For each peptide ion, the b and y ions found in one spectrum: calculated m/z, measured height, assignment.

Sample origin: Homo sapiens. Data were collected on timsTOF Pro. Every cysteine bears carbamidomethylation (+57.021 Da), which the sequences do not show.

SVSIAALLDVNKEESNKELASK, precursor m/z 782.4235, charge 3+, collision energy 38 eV
274.140 / 46 (b3)
305.182 / 43 (y3)
387.224 / 25 (b4)
395.227 / 29 (y7++)
418.266 / 55 (y4)
458.261 / 26 (b5)
529.298 / 56 (b6)
547.309 / 26 (y5)
642.382 / 13 (b7)
675.404 / 24 (y6)
688.854 / 71 (y12++)
738.389 / 13 (y13++)
755.466 / 28 (b8)
789.446 / 40 (y7)
795.902 / 48 (y14++)
852.444 / 45 (y15++)
876.479 / 57 (y8)
908.986 / 79 (y16++)
944.505 / 45 (y17++)
980.023 / 100 (y18++)
1005.521 / 58 (y9)
1080.081 / 61 (y20++)
1262.659 / 45 (y11)
1376.702 / 11 (y12)

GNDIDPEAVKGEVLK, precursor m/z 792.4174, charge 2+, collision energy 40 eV
260.197 / 20 (y2)
287.099 / 100 (b3)
359.265 / 58 (y3)
400.183 / 33 (b4)
488.308 / 31 (y4)
515.210 / 71 (b5)
545.329 / 64 (y5)
612.262 / 10 (b6)
673.424 / 18 (y6)
741.305 / 26 (b7)
772.493 / 34 (y7)
843.530 / 16 (y8)
911.411 / 15 (b9)
972.572 / 7 (y9)
1069.625 / 31 (y10)
1184.652 / 28 (y11)
1324.638 / 17 (b13)

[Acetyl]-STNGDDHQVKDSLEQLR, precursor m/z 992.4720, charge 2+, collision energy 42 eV
416.262 / 43 (y3)
545.304 / 86 (y4)
632.216 / 82 (b6)
658.388 / 70 (y5)
745.420 / 54 (y6)
769.275 / 75 (b7)
860.447 / 20 (y7)
897.333 / 100 (b8)
988.542 / 62 (y8)
996.402 / 55 (b9)
1087.611 / 50 (y9)
1352.728 / 45 (y11)
1582.782 / 21 (y13)

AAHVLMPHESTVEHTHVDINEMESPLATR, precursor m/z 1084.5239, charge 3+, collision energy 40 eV
280.140 / 86 (b3)
379.209 / 88 (b4)
492.293 / 83 (b5)
557.341 / 58 (y5)
623.333 / 42 (b6)
644.373 / 65 (y6)
701.843 / 79 (b13++)
806.393 / 82 (y14++)
938.960 / 31 (b17++)
986.488 / 26 (b9)
989.968 / 42 (y17++)
996.473 / 32 (b18++)
1039.502 / 100 (y18++)
1090.026 / 28 (y19++)
1273.636 / 74 (b12)
1315.119 / 44 (y23++)
1380.639 / 27 (y24++)

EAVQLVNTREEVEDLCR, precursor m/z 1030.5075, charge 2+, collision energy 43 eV
448.234 / 52 (y3)
541.298 / 16 (b5)
563.261 / 72 (y4)
640.366 / 37 (b6)
692.303 / 16 (y5)
791.372 / 100 (y6)
1269.643 / 37 (b11)

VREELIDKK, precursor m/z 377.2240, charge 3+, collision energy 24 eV
252.163 / 25 (y4++)
256.177 / 6 (b2)
257.635 / 12 (b4++)
275.208 / 13 (y2)
308.705 / 6 (y5++)
385.219 / 25 (b3)
390.235 / 26 (y3)
503.319 / 17 (y4)
514.262 / 100 (b4)
515.798 / 9 (y8++)
616.403 / 13 (y5)
627.346 / 18 (b5)
855.457 / 12 (b7)
874.488 / 9 (y7)

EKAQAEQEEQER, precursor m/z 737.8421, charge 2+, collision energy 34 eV
258.145 / 75 (b2)
304.162 / 65 (y2)
329.182 / 89 (b3)
432.220 / 95 (y3)
528.278 / 51 (b5)
561.263 / 18 (y4)
657.320 / 72 (b6)
690.305 / 68 (y5)
785.379 / 19 (b7)
818.364 / 100 (y6)
947.406 / 19 (y7)
1018.444 / 81 (y8)
1146.502 / 49 (y9)
1217.539 / 54 (y10)

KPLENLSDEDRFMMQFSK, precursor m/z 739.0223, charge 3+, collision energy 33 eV
291.666 / 21 (b5++)
339.239 / 96 (b3)
381.213 / 92 (y3)
509.272 / 53 (y4)
853.897 / 72 (b14++)
874.393 / 100 (y14++)
917.927 / 89 (b15++)
918.421 / 23 (y7)
938.914 / 87 (y15++)
995.456 / 87 (y16++)
1043.982 / 100 (y17++)

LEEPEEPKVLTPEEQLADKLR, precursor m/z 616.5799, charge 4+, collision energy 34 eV
243.134 / 74 (b2)
288.203 / 7 (y2)
301.685 / 41 (y5++)
358.227 / 46 (y6++)
372.177 / 33 (b3)
416.298 / 68 (y3)
422.256 / 30 (y7++)
486.777 / 10 (y8++)
526.269 / 60 (b9++)
531.325 / 81 (y4)
551.299 / 41 (y9++)
598.272 / 38 (b5)
599.825 / 90 (y10++)
602.362 / 100 (y5)
633.335 / 22 (b11++)
650.349 / 45 (y11++)
706.891 / 30 (y12++)
715.446 / 76 (y6)
727.314 / 8 (b6)
756.425 / 61 (y13++)
820.473 / 50 (y14++)
843.505 / 36 (y7)
868.999 / 96 (y15++)
972.547 / 18 (y8)
998.042 / 8 (y17++)
1046.568 / 7 (y18++)
1101.590 / 38 (y9)
1198.643 / 47 (y10)
1299.690 / 31 (y11)
1511.843 / 16 (y13)

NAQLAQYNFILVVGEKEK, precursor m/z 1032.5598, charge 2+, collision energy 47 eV
314.146 / 48 (b3)
404.250 / 55 (y3)
498.267 / 100 (b5)
590.314 / 88 (y5)
689.383 / 45 (y6)
788.451 / 20 (y7)
901.535 / 39 (y8)
1275.731 / 18 (y11)
1637.890 / 18 (y14)

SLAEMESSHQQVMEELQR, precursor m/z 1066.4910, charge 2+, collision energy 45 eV
303.178 / 80 (y2)
416.262 / 100 (y3)
532.244 / 55 (b5)
545.304 / 65 (y4)
674.347 / 58 (y5)
805.387 / 15 (y6)
972.409 / 17 (b9)